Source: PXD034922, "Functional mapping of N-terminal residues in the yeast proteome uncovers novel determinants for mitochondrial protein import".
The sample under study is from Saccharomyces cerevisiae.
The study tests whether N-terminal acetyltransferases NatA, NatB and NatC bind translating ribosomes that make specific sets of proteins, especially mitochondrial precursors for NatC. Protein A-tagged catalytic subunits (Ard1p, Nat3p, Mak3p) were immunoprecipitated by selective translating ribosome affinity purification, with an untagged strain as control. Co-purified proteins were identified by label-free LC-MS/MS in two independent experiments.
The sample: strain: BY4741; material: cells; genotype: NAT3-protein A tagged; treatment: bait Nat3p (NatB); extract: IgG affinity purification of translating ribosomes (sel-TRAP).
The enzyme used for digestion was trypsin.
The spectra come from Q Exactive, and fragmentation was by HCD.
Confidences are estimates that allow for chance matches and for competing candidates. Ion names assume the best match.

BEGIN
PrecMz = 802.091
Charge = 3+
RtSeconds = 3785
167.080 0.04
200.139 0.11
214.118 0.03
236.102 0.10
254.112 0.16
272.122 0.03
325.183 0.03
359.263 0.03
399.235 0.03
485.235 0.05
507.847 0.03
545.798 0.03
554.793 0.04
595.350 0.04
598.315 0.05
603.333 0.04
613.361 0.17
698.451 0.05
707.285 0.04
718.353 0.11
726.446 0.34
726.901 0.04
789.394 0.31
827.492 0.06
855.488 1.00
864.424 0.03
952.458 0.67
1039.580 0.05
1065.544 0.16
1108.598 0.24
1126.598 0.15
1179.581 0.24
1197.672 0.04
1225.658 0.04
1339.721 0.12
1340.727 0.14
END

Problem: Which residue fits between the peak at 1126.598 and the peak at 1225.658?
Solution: The distance between the peaks is 99.060, which fits the residue mass of valine (V), 99.068.

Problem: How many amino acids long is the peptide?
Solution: It has 21 residues.

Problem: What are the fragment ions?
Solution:
y3: 359.263
y5: 603.333
y6: 718.353
y7: 789.394
y8: 952.458
y9: 1065.544
y10: 1179.581
b3: 399.235
b5: 613.361
b6: 726.446
b7: 855.488
b9: 1039.580
b10: 1126.598
b11: 1225.658
b12: 1339.721
b13++: 726.901
b5-H2O: 595.350
b10-H2O: 1108.598
b10-H2O++: 554.793
a6: 698.451
a7: 827.492
a11: 1197.672
VN internal: 214.118
PSS-H2O internal: 254.112
PSS internal: 272.122
PSSVN internal: 485.235
PSSVNI internal: 598.315
b12 isotope: 1340.727

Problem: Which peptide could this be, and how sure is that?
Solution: RIELTIEPSSVNIYADEDLVK [secure]

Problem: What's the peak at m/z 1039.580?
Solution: m/z 1039.580 = b9; the first 9 residues (RIELTIEPS), charge 1+.

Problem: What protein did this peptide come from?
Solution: rRNA biogenesis protein RRP5 (RRP5, Q05022), residues 235 to 255.